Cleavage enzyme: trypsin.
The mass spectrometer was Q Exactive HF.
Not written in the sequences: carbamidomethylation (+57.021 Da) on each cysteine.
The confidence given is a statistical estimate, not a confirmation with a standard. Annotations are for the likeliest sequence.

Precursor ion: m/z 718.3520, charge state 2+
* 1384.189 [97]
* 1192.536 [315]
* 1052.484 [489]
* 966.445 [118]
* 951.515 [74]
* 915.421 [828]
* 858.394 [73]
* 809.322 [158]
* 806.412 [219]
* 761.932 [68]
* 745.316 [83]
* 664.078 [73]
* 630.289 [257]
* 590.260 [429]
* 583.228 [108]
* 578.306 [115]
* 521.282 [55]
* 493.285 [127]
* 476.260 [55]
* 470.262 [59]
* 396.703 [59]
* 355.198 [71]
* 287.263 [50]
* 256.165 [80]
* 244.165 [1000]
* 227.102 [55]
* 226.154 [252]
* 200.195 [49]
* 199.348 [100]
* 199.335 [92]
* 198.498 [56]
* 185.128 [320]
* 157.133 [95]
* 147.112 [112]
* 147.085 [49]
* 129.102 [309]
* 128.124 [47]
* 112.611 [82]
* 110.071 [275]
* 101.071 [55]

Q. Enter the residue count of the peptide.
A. Peptide length = 13 residues.

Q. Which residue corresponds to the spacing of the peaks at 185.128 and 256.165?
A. Measured gap 71.037 versus residue mass 71.037: a match to alanine (A).

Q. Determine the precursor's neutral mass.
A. 1434.689 Da [(m/z − 1.00728) × 2].

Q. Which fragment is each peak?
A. y1 = 147.112; y2 = 244.165; y4 = 470.262; y5 = 630.289; y6 = 745.316; y7 = 858.394; y8 = 915.421; y9 = 1052.484; b2 = 185.128; b3 = 256.165; b5 = 521.282; b6 = 578.306; b8 = 806.412; b9 = 966.445; b11 = 1192.536; y1-H2O = 129.102; y2-H2O = 226.154; y3-H2O = 355.198; a2 = 157.133; a5 = 493.285; internal PE = 227.102; immonium Q = 101.071; immonium H = 110.071

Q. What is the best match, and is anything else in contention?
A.
1. IAAQHGIDCPEPK, 0.99

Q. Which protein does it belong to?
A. Lysine--tRNA ligase (A0A3Q0KK01), residues 386 to 398.